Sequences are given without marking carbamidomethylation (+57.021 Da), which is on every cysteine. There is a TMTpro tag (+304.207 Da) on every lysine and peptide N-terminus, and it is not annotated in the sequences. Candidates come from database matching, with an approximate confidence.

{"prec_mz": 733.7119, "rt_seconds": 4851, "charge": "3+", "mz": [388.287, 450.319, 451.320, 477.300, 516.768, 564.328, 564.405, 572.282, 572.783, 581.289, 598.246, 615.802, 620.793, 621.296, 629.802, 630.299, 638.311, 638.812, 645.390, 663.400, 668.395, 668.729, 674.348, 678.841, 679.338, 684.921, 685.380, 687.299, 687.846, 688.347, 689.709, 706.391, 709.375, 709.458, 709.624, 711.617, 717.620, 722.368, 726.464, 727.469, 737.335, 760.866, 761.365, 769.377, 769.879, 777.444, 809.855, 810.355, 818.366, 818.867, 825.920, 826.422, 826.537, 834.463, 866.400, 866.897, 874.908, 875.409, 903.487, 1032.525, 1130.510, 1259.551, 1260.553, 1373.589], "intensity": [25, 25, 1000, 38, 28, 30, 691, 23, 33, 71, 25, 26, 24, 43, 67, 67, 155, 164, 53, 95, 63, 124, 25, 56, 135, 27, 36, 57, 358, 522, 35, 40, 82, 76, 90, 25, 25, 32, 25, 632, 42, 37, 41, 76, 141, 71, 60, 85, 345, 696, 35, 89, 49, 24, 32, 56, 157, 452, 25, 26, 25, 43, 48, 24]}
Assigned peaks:
451.320: y1 +K
564.405: y2 +L
727.469: y3 +Y
826.537: y4 +V
477.300: b2 +TA
564.328: b3 +S
663.400: b4 +V
777.444: b5 +N
834.463: b6 +G
1130.510: b8 +S[+79.9663]E
1259.551: b9 +E
1373.589: b10 +N
709.458: y3-H2O
645.390: b4-H2O
903.487: b7-H3PO4
1032.525: b8-H3PO4
1260.553: b9 iso1
Peptide: TASVNGS[+79.9663]EENVYLK - confident, 99%
PTMs: phosphorylation on S7; Formula: C80[13C]14H154N19[15N]4O34P; Calculated mass: 2198.1117 Da; Precursor mass error: +1.0 ppm; Matched intensity: 38%; Bond coverage: 11 of 13; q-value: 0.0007; Organism: Plasmodium falciparum

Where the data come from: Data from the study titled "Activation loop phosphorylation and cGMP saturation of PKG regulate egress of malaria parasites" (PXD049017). The sample under study is from Plasmodium falciparum 3D7. The study examines how stimulation loop phosphorylation (T695) and cGMP binding regulate the Plasmodium falciparum cGMP-dependent protein kinase PKG during egress. Schizonts from a PKG-GFP control line and rapamycin-treated T695A and T695E mutant lines were synchronised with compound 2, released for 15 minutes, and profiled by TMTpro 18-plex phosphoproteomics. All conditions are mixed in each run. Experimental condition: strain: 3D7; material: schizonts; treatment: compound 2 for 2 h then washout for 15 min; extract: phosphopeptides (SMOAC TiO2 and Fe-NTA), high pH reversed-phase fraction; tmt mix: PKG-GFP control, pkg T695A and pkg T695E lines (rapamycin treated), 3 biological x 2 technical replicates; fraction: 4. Digestion was done with trypsin. Spectra were acquired by CID fragmentation; the instrument was Orbitrap Eclipse.